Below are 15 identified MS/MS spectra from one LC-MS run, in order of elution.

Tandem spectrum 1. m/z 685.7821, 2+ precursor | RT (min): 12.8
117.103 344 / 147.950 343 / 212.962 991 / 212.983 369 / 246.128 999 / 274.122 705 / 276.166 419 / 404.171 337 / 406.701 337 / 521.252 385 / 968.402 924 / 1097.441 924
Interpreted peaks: a2 (246.13); y9 (968.40); y10 (1097.44); b2 (274.12); y5 (521.25)
Call: VC[Propionamide]ETDGC[Propionamide]SSEAK - strong, 90%

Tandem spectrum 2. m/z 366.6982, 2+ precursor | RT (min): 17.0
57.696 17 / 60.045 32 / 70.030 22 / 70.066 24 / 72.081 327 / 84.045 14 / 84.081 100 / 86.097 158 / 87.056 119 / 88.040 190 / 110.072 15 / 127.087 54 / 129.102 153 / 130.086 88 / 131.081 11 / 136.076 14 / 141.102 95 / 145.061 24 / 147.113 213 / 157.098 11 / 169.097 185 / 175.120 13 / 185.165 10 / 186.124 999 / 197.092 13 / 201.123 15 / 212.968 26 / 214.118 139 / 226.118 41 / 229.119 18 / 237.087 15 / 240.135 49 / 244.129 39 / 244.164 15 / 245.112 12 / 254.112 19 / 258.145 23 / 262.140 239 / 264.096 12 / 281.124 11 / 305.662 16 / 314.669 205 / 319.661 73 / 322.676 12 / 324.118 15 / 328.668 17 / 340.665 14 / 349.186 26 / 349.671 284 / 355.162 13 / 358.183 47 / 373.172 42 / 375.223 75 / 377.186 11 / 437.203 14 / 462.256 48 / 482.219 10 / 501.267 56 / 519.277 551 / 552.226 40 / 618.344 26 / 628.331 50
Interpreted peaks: a2 (186.12); y5 (519.28); immonium V (72.08); y2 (262.14); y1 (147.11); immonium D (88.04); immonium L/I (86.10); y1-H2O (129.10); b2 (214.12); a1 (87.06); immonium K-NH3 (84.08); y1-NH3 (130.09); y3 (375.22); y5-H2O (501.27); int(GSL-H2O) (240.14); y4 (462.26); precursor-NH3++ (358.18); int(GSLD) (373.17); y2-H2O (244.13); immonium S (60.05); y6 (618.34); int(GS) (145.06); int(GSL) (258.15); b3-NH3 (254.11); int(LD) (229.12); int(SL) (201.12); b2-NH3 (197.09); y2-NH3 (245.11); int(VG) (157.10)
Call: NVGSLDK - very strong, 99%

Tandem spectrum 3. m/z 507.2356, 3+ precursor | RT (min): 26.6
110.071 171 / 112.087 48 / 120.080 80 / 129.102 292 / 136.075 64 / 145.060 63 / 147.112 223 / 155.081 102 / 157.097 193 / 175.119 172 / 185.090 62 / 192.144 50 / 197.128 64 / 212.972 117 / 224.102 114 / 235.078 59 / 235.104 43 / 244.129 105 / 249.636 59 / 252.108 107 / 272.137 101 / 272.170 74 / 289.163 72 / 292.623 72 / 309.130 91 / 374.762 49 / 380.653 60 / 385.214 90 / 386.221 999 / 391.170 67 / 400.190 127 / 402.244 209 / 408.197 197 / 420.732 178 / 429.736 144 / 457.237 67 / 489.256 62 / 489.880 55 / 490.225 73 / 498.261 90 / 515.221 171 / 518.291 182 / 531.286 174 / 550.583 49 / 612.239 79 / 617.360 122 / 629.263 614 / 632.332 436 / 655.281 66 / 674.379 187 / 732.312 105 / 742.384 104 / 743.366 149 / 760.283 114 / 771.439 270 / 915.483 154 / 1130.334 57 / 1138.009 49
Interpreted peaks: b5 (629.26); y5 (632.33); y3 (402.24); y4 (531.29); y1 (175.12); b4 (515.22); y6-NH3 (743.37); b3 (400.19); y6-H2O (742.38); b2 (272.14); y3-NH3 (385.21); b5-NH3 (612.24); y2 (289.16); b6++ (380.65); immonium R-NH3 (112.09)
Call: RDQDNMQTELNR - very strong, 99%
Probably co-isolated: VGSPGVSVNAK (2+), giving y1 (147.11); b2 (157.10); b3 (244.13); y5 (518.29); y6 (617.36); y7 (674.38); y10 (915.48)

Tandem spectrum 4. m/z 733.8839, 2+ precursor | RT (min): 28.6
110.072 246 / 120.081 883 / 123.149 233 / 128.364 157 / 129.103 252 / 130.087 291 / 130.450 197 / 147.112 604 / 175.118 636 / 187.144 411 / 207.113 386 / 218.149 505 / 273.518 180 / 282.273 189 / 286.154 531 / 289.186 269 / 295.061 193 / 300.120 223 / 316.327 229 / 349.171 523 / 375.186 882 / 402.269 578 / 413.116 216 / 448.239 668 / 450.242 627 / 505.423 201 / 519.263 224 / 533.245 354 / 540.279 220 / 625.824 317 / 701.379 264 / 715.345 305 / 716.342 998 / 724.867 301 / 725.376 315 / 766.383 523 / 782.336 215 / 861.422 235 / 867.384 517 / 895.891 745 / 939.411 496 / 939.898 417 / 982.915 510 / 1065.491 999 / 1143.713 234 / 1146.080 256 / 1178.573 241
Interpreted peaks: b10 (1065.49); b7-NH3++ (375.19); y1 (147.11); y4 (402.27); b7 (766.38); y2 (218.15); b10++ (533.25); precursor-NH3++ (725.38); precursor-H2O++ (724.87); y1-NH3 (130.09); y3 (289.19); y7 (701.38); y1-H2O (129.10); b11 (1178.57); int(PSD) (300.12); b5 (540.28)
Call: RPQASPEPSDLAAK - strong, 90%

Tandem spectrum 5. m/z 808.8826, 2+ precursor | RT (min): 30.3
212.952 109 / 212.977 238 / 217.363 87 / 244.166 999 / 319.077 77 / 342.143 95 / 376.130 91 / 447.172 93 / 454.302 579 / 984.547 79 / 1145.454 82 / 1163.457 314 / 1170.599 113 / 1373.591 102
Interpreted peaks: y2 (244.17); y4 (454.30); b11 (1163.46); y11 (1170.60); b13 (1373.59); b4 (447.17); b3 (376.13); b11-H2O (1145.45); y9 (984.55)
Call: NSC[Propionamide]AADDKATDPLPK - strong, 90%

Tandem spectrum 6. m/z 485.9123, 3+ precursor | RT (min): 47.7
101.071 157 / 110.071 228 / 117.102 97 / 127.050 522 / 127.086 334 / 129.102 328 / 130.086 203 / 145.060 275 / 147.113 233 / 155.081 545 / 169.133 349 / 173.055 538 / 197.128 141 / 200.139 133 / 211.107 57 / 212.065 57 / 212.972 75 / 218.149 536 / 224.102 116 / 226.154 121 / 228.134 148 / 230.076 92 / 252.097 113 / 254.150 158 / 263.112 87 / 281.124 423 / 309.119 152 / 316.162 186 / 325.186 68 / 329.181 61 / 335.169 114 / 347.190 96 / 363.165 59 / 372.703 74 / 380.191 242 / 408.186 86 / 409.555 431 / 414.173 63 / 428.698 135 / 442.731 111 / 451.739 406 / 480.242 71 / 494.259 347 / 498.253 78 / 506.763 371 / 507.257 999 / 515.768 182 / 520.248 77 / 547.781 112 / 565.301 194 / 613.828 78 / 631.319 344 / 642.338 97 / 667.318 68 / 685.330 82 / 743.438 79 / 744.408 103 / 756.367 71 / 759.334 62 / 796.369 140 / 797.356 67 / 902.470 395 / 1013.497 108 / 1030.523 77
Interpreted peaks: y9-NH3++ (507.26); int(GP) (155.08); b2 (173.06); y2 (218.15); y11+++ (409.56); y8++ (451.74); y8 (902.47); y9-H2O++ (506.76); int(PV-CO) (169.13); y4 (494.26); y5 (631.32); int(GP-CO) (127.09); y1-H2O (129.10); a2 (145.06); y1 (147.11); immonium H (110.07); y1-NH3 (130.09); y10++ (565.30); y5++ (316.16); y9++ (515.77); int(GPV) (254.15); immonium Q (101.07); b4-H2O (309.12); int(VQ) (228.13); int(PV) (197.13); y2-H2O (200.14); y8-H2O++ (442.73); y9-NH3 (1013.50); y6 (744.41); y12++ (642.34); y3 (347.19); b3 (230.08); b5-H2O (408.19); y11++ (613.83); y9 (1030.52); y6++ (372.70); int(PVQ) (325.19); int(HFE) (414.17); y3-H2O (329.18); b3-H2O (212.07)
Call: GDGPVQGTIHFEAK - very strong, 99%

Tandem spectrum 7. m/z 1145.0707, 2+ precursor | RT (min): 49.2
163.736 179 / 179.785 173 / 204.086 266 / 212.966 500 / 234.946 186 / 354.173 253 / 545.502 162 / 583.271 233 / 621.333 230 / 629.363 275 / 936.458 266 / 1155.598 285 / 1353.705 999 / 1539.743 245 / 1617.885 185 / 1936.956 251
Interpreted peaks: y15 (1353.71); y13 (1155.60); y7 (629.36); b10 (936.46); b4 (354.17); y17 (1539.74); int(PAVEGE) (583.27); b7 (621.33)
Call: GPQAPAVEGEPTPDVSGAPVASAGK - strong, 90%

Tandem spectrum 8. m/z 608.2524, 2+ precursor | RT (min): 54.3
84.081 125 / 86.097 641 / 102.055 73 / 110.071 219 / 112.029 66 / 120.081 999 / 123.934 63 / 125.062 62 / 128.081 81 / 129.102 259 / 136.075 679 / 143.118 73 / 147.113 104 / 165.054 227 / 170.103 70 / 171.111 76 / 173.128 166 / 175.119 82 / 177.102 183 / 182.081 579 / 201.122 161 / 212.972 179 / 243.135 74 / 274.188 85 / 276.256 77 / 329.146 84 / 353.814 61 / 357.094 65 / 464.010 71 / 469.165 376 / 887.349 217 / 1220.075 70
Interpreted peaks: immonium F (120.08); immonium Y (136.08); y1 (182.08); b4 (469.17); immonium H (110.07); b8 (887.35); y2 (329.15); immonium E (102.06)
Call: DSHEPTYGFY - strong, 90%

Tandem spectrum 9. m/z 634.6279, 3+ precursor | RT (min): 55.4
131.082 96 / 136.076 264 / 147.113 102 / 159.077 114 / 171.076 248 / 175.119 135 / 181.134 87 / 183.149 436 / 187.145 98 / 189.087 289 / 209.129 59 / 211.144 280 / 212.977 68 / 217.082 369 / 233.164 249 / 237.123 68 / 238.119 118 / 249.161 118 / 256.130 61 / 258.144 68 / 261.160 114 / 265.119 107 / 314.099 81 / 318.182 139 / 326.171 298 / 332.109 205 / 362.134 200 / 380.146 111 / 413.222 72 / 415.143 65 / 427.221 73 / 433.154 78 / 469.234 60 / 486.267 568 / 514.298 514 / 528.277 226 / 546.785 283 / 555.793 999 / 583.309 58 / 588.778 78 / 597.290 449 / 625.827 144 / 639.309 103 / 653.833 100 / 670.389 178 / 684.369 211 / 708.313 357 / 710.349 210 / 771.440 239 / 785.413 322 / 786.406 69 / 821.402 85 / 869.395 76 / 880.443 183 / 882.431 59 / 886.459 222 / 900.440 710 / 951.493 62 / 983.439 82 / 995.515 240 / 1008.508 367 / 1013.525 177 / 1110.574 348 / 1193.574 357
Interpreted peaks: y4 (486.27); y10++ (597.29); b2 (217.08); int(PLNHMD) (708.31); y10 (1193.57); a2 (189.09); immonium Y (136.08); b3 (332.11); int(DTY-H2O) (362.13); int(DTY) (380.15); y1 (147.11); y11++ (653.83); y8 (983.44); b3-H2O (314.10); b4 (433.15); y10-NH3++ (588.78); y7 (869.40); y2-NH3 (258.14); b4-H2O (415.14)
Call: TDDTYIPLNHMDPNQK - very strong, 99%

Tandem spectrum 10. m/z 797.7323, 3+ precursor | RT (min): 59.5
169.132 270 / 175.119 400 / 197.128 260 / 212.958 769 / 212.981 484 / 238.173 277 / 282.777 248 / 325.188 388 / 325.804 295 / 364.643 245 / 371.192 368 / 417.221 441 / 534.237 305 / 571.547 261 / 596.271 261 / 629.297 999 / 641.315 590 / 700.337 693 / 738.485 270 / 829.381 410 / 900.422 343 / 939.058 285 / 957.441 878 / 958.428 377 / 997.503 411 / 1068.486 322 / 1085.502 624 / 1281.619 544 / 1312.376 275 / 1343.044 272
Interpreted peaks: y5 (629.30); y9 (957.44); y6 (700.34); y10 (1085.50); y12++ (641.32); y12 (1281.62); y3 (417.22); b11 (997.50); y7 (829.38); y1 (175.12); int(PVQ) (325.19); b4 (371.19); y8 (900.42); y10-NH3 (1068.49); int(PV-CO) (169.13); int(PV) (197.13)
Call: ADALAVQGAEAIPVQGAEAPDNQR - strong, 90%

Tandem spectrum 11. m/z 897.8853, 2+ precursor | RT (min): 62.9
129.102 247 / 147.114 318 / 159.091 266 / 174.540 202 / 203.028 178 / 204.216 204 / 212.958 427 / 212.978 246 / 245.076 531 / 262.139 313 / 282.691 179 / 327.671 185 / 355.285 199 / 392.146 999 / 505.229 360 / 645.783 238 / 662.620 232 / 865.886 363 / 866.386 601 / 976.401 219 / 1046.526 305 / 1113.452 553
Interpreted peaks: b3 (392.15); precursor-CH4SO++ iso1 (866.39); b2 (245.08); precursor-CH4SO++ (865.89); b4 (505.23); y1 (147.11); y2 (262.14); immonium W (159.09); y1-H2O (129.10); y10++ (645.78); y8-CH4SO (976.40)
Call: DEFLLHM[Oxidation]SEDNWDK - strong, 90%

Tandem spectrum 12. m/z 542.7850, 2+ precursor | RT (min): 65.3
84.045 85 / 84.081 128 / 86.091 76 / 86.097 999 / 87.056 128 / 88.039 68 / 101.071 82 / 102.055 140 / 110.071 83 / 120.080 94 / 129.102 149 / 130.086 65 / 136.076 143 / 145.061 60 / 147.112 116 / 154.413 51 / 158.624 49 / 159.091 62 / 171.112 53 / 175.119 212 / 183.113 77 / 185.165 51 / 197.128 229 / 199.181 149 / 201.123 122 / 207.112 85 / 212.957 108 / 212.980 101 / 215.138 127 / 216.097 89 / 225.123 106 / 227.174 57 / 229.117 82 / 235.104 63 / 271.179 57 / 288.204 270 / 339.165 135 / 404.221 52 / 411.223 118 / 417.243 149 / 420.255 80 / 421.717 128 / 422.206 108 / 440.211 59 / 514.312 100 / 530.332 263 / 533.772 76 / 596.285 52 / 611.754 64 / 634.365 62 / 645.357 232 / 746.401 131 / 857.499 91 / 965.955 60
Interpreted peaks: immonium L/I (86.10); y2 (288.20); y4 (530.33); y5 (645.36); a2 (197.13); y1 (175.12); y3 (417.24); immonium E (102.06); b3 (339.17); y6 (746.40); immonium N (87.06); y7-H2O++ (421.72); int(DL-CO) (201.12); b4-H2O (422.21); b2 (225.12); int(NT) (216.10); a1 (84.05); b2-H2O (207.11); immonium Q (101.07); int(DL) (229.12); precursor-H2O++ (533.77); immonium D (88.04); b4 (440.21); y2-NH3 (271.18)
Call: [Gln->pyro-Glu]-QLNTDLELR - very strong, 99%

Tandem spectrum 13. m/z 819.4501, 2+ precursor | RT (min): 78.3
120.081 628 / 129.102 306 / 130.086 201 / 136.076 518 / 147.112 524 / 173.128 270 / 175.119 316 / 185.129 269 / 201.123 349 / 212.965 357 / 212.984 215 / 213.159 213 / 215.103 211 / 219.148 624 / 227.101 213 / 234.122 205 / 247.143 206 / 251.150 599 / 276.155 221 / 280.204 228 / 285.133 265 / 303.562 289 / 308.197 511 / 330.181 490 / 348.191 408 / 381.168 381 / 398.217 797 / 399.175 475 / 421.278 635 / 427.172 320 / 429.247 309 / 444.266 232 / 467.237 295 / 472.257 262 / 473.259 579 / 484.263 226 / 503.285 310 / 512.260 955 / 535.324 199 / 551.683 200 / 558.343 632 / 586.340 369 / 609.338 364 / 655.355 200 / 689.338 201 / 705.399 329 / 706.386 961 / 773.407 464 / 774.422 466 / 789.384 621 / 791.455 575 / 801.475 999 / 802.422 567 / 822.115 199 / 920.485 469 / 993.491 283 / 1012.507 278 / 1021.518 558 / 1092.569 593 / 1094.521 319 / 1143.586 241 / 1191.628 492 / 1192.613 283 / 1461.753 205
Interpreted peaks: immonium F (120.08); a2 (219.15); y10 (1092.57); y9 (1021.52); y1 (147.11); y11 (1191.63); b3-H2O (330.18); y8 (920.49); y7 (773.41); b3 (348.19); y4 (503.29); b4-H2O (429.25); y1-H2O (129.10); y2 (276.16); b2 (247.14); y1-NH3 (130.09)
Call: FVTVVATFGNVQVEK - very strong, 99%

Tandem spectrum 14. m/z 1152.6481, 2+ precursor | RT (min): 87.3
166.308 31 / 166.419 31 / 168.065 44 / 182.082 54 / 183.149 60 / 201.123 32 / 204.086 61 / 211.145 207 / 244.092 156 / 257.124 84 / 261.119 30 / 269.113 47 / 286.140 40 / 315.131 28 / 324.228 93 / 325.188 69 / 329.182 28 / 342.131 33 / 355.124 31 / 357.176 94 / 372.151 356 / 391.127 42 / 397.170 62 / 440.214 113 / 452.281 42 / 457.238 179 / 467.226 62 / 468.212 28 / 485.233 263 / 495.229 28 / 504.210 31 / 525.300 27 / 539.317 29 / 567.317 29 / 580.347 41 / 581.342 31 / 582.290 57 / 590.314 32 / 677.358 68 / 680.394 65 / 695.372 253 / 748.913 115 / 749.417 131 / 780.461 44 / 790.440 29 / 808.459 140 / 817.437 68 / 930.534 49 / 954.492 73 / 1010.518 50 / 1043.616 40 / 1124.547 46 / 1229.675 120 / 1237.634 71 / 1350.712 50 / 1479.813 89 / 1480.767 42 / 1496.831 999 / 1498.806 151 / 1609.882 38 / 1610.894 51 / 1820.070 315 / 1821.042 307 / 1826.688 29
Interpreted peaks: y14 (1496.83); b4 (372.15); y17 (1820.07); b5 (485.23); b7 (695.37); int(IP) (211.15); a5 (457.24); int(QD) (244.09); b8 (808.46); y14++ iso1 (749.42); y11 (1229.68); y14++ (748.91); int(QDI) (357.18); int(IPL) (324.23); y14-NH3 (1479.81); b3 (257.12); int(PGIG) (325.19); y7 (817.44); b7-H2O (677.36); b5-H2O (467.23); int(IP-CO) (183.15); b6 (582.29); y8 (930.53); a8 (780.46); y9 (1043.62); b4-NH3 (355.12); int(PGIGEI) (567.32); b8-H2O (790.44); int(INT) (329.18); int(AQD) (315.13); b5-NH3 (468.21)
Call: GAQDIPLIPGIGEIINTDNIIK - strong, 90%

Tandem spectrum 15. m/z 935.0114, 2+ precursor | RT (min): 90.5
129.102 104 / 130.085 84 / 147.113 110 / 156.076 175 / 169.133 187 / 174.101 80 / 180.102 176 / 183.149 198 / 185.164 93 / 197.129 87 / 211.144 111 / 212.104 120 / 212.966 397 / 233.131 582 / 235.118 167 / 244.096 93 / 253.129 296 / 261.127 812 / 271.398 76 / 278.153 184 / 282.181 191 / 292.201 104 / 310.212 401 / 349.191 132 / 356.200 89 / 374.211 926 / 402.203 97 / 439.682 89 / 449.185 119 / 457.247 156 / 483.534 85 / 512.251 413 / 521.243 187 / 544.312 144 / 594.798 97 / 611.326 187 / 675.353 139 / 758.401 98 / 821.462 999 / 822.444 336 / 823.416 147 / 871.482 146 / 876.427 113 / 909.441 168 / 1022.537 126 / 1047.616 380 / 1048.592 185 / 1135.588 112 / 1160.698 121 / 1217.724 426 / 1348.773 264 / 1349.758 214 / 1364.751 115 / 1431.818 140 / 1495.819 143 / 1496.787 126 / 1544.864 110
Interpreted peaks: y7 (821.46); b3 (374.21); b2 (261.13); a2 (233.13); y11 (1217.72); y4 (512.25); b3-CH4SO (310.21); y9 (1047.62); y12 (1348.77); int(LP-CO) (183.15); b4 (521.24); y5 (611.33); y2 (278.15); b4-CH4SO (457.25); b8-CH4SO (871.48); int(PLVYA) (544.31); y13 (1495.82); y13-CH4SO (1431.82); int(PLVYAM) (675.35); y3 (349.19); y10 (1160.70); int(LP) (211.14); y1 (147.11); y1-H2O (129.10); b3-H2O (356.20); b2-CH4SO (197.13); y1-NH3 (130.09)
Call: M[Oxidation]LLM[Oxidation]MGLLLPLVYAMK - very strong, 98%

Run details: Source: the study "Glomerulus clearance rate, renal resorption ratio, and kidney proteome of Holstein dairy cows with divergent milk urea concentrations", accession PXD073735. Organism(s): Bos taurus. Recorded for this sample: strain: German Holstein; material: kidney cortex and medulla; medium: total mixed ration, 15% crude protein. Proteins were digested with trypsin. Spectrometer: Q Exactive HF.